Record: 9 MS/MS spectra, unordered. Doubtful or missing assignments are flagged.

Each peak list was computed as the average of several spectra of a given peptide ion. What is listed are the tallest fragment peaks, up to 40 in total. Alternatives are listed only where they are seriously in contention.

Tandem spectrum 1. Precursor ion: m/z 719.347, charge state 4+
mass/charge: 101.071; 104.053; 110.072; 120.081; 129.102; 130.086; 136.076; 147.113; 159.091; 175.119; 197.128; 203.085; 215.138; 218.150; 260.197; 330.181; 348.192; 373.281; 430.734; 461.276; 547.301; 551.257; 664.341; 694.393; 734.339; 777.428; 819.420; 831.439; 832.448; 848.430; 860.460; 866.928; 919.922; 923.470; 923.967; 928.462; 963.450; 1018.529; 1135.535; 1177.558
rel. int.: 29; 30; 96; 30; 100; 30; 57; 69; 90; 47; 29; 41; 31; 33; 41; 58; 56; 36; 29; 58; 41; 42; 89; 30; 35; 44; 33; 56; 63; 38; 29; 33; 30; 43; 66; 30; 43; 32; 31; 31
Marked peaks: y1 +K = 147.113, y2 +A = 218.150, y9 = 928.462, y14(2+) = 734.339, y17(2+) +GWQ = 919.922, b6 = 551.257, b7 +L = 664.341, b8 +L = 777.428, y1-18 = 129.102, y1-17 = 130.086, y7-18(2+) = 330.181, b9-18 = 860.460, b9-18(2+) = 430.734, b11-18 = 1018.529, internal-LT-18 = 197.128, internal-LT = 215.138, immonium Q = 101.071, immonium M = 104.053, immonium H = 110.072, immonium F = 120.081, immonium W = 159.091
ID: THGPSALLTASGWQSTGM[Oxidation]FHNASGMLAK [0.80]; THGPSALLTASGWQSTGMFHNASGM[Oxidation]LAK [0.05]
Source protein: Trimethylamine-N-oxide reductase 1 (torA, P33225)
Residues: 148-175

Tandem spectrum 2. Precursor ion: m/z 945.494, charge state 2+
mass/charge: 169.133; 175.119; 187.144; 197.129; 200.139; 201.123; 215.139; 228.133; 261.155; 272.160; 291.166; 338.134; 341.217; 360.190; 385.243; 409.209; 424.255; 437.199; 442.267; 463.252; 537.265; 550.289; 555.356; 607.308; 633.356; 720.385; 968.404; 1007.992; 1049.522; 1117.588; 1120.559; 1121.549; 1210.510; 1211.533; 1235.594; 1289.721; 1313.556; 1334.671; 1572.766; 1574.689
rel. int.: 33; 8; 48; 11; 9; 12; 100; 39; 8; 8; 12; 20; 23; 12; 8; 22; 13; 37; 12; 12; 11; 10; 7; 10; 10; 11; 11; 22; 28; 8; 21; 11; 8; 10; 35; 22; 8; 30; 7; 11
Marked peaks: y3 +SGK = 291.166, y5 +AT = 463.252, y7 +GL = 633.356, y8 +S = 720.385, y12 = 1049.522, y13 +A = 1120.559, y14 +N[Deamidated] = 1235.594, b2 +TI = 215.139, b2-18 = 197.129, a2 = 187.144, y13+i = 1121.549
ID: TILN[Deamidated]LVN[Deamidated]AGNSASGLATSGK [0.90]
Calculated mass: 1888.9742 Da
Source protein: Antigen 43 (flu, P39180)
Residues: 638-657

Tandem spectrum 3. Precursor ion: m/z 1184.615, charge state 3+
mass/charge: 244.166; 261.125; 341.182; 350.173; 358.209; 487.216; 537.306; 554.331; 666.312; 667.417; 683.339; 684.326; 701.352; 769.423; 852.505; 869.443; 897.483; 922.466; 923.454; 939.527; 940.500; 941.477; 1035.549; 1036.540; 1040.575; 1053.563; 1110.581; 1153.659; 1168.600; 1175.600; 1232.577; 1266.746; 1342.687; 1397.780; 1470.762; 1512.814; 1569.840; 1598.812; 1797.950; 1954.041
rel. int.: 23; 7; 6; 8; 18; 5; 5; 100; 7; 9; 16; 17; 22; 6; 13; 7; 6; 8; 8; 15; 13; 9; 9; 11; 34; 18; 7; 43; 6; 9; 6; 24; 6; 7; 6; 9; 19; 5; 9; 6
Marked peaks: y2 +PK = 244.166, y3 +N = 358.209, y5 +PV = 554.331, y6 +I = 667.417, y8 +GQ = 852.505, y9 +S = 939.527, y10 +T = 1040.575, y11 +I = 1153.659, y12 +I = 1266.746, y13 +M = 1397.780, y14 +N[Deamidated] = 1512.814, y15 +G = 1569.840, y17 +DL = 1797.950, y19 +GV = 1954.041, b7 = 701.352, b9 +PA = 869.443, b11 +AI = 1053.563, b12 +G = 1110.581, b16 = 1598.812, y3-17 = 341.182, y5-17 = 537.306, b7-18 = 683.339, b7-17 = 684.326, b10-18 = 922.466, b10-17 = 923.454, b11-18 = 1035.549, b11-17 = 1036.540, internal-PY = 261.125
ID: TIATENAPAAIGPYVQ[Deamidated]GVDLGN[Deamidated]MIITSGQIPVNPK [0.99]
Calculated mass: 3550.8229 Da
Source protein: 2-iminobutanoate/2-iminopropanoate deaminase (ridA, P0AF93)
Residues: 4-38

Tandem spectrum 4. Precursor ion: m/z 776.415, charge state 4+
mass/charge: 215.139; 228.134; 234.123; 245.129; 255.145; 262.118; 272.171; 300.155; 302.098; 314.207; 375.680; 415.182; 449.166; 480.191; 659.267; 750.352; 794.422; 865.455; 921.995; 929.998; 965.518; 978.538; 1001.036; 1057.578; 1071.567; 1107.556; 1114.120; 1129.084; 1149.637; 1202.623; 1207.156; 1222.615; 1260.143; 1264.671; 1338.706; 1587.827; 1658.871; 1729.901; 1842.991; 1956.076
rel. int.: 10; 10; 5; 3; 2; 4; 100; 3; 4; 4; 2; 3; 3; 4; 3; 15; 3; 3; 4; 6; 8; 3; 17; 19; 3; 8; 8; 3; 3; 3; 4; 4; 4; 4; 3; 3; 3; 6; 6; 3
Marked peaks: y2 +PR = 272.171, y6 = 750.352, y6(2+) = 375.680, y9 +PFI = 1107.556, y16(2+) = 929.998, y17(2+) +A = 965.518, y18(2+) +A = 1001.036, y19(2+) +I = 1057.578, y20(2+) +I = 1114.120, y21(2+) +A = 1149.637, y22(2+) +N[Deamidated] = 1207.156, y23(2+) +D = 1264.671, b3 +TVI = 314.207, y2-17 = 255.145, y10-18 = 1202.623, internal-IN = 228.134, internal-NF-28 = 234.123, internal-PF = 245.129, internal-NF = 262.118, internal-N[Deamidated]AI = 300.155, internal-DN[Deamidated]A = 302.098, internal-DN[Deamidated]AI = 415.182, internal-FDN[Deamidated]A = 449.166
ID: TVINFDN[Deamidated]AIIAAGSRPIQLPFIPHEDPR [0.85]; other [0.15]
Calculated mass: 3101.6298 Da
Source protein: Dihydrolipoyl dehydrogenase (lpdA, P0A9P0)
Residues: 134-161

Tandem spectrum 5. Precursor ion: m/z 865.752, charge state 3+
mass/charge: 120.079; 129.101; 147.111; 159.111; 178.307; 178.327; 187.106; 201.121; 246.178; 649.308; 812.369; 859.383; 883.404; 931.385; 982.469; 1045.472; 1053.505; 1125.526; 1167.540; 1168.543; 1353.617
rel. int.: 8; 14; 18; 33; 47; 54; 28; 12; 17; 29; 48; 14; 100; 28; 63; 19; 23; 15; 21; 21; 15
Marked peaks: y1 +K = 147.111, y2 +V = 246.178, y6 = 649.308, y7 +Y = 812.369, y8 +A = 883.404, y9 +V = 982.469, y10 +A = 1053.505, y11 +N[Deamidated] = 1168.543, y13 +NA = 1353.617, b2 +SV = 187.106, b9 = 931.385, y1-18 = 129.101, b11-18 = 1125.526, a2 = 159.111
ID: SVAN[Deamidated]SQDIDLVVNAN[Deamidated]AVAYNSSDVK [0.45]; SVAN[Deamidated]SQDIDLVVN[Deamidated]ANAVAYNSSDVK [0.45]

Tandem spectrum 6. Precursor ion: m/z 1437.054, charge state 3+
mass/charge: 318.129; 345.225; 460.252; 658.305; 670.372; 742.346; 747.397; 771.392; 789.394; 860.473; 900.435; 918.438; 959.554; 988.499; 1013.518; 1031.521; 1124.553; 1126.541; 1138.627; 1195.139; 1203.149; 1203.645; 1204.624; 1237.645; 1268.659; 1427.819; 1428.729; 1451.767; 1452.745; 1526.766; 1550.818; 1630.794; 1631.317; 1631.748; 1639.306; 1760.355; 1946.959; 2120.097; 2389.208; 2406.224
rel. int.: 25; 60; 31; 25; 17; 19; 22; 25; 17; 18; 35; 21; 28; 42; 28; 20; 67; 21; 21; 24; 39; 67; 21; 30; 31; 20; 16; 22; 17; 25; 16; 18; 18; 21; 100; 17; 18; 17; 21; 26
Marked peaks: y3 +GLR = 345.225, y4 +D = 460.252, y10 = 1124.553, y11 +I = 1237.645, y13 +TL = 1451.767, y14 +V = 1550.818, y22 = 2406.224, y22(2+) = 1203.645, y28(2+) = 1526.766, y36(2+) = 1946.959, b3 +TTD = 318.129, b8 = 789.394, b9 +E = 918.438, b10 +L = 1031.521, y19-17 = 2120.097, y22-17 = 2389.208, y30-18(2+) = 1630.794, y30-17(2+) = 1631.317, b7-18 = 658.305, b8-18 = 771.392, b9-18 = 900.435, b10-18 = 1013.518
ID: TTDVTGTIELPEGVEMVMPGDN[Deamidated]IKMVVTLIHPIAMDDGLR [0.90]
Calculated mass: 4308.1402 Da

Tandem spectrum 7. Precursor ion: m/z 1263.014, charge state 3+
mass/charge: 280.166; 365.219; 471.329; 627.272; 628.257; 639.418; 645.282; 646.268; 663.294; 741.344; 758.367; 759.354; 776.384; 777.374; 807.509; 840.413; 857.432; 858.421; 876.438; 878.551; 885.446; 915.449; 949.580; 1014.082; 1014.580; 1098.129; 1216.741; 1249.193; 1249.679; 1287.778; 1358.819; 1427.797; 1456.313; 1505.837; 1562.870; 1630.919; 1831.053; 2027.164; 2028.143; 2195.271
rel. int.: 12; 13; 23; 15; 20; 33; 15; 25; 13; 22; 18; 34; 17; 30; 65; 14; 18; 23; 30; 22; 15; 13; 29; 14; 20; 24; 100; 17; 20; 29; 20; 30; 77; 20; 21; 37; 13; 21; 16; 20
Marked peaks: y4 = 471.329, y6 +PA = 639.418, y8 +PA = 807.509, y9 +A = 878.551, y10 +A = 949.580, y13 +PAV = 1216.741, y14 +A = 1287.778, y15 +A = 1358.819, y18 +GNT = 1630.919, y20 +TV = 1831.053, y22 +PV = 2027.164, y22(2+) = 1014.082, y24 +PA = 2195.271, y24(2+) = 1098.129, y28(2+) = 1249.193, y31(2+) +PLF = 1427.797, y32(2+) +G = 1456.313, y33(2+) +V = 1505.837, b8 = 777.374, b9 +V = 876.438, b7-18 = 646.268, b8-18 = 759.354, b9-18 = 858.421, b10-18 = 915.449, internal-PAPV = 365.219, y22(2+)+i = 1014.580, y28(2+)+i = 1249.679, y22+i = 2028.143
ID: TN[Deamidated]SSSSVLVGPLFGSSAPAPVTVGNTAAPAVAAPAPAPVKK [0.90]
Calculated mass: 3786.0204 Da
Source protein: Maltose operon periplasmic protein (malM, P03841)
Residues: 211-251

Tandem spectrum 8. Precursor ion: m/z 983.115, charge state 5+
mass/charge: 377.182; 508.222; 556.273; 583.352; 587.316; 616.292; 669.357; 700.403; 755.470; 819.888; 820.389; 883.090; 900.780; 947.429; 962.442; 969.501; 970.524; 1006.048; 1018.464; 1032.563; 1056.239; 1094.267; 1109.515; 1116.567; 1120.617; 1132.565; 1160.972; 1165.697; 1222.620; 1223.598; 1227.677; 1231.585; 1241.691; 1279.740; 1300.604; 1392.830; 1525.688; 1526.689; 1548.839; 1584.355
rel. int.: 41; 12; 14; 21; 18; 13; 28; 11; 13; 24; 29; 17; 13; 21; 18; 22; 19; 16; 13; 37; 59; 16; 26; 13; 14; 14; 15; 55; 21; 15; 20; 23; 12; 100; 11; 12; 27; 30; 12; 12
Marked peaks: y7 = 755.470, y11 = 1165.697, y11(2+) = 583.352, y13 +QV = 1392.830, y18(2+) = 1006.048, y20(2+) +TK = 1120.617, y27(3+) = 970.524, y29(3+) +GE = 1032.563, y30(3+) +A = 1056.239, y33(3+) +SNI = 1160.972, y35(3+) +SL = 1227.677, b3 +TQF = 377.182, b4 +M = 508.222, b9 = 947.429, b10 +A = 1018.464, b12 +NV = 1231.585, b13-18 = 1300.604
ID: TQFMGPEGVANVSLSNIAGESAEGLLVTKPKN[Deamidated]YDQVPANKPIVDAIK [0.85]; other [0.15]
Calculated mass: 4910.5376 Da
Source protein: Leu/Ile/Val-binding protein (livJ, P0AD96)
Residues: 243-289

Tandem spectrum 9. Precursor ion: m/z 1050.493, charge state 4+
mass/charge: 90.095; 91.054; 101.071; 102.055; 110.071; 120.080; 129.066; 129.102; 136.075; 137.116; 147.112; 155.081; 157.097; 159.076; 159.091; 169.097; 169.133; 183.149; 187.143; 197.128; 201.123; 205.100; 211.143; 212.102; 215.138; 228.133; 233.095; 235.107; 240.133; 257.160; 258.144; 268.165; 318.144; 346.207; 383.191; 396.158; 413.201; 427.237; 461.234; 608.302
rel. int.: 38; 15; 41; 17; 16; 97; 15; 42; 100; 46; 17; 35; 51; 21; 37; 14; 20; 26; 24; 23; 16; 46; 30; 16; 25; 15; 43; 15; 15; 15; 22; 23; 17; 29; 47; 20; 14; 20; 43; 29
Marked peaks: y1 +K = 147.112, y3 +AQ = 346.207, y4 +N[Deamidated] = 461.234, y5 +F = 608.302, b2 +TM = 233.095, b3 +Y = 396.158, y1-18 = 129.102, y2-18 = 257.160, y2-17 = 258.144, a2 = 205.100, internal-PGI = 268.165, internal-PGID = 383.191, immonium Q = 101.071, immonium E = 102.055, immonium F = 120.080, immonium Y = 136.075
ID: TMYATLEEAIDAAREEFLADNPGIDAENANVQQFN[Deamidated]AQK [0.55]; other [0.45]

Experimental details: The sample derives from Escherichia coli. Precursors were fragmented using HCD.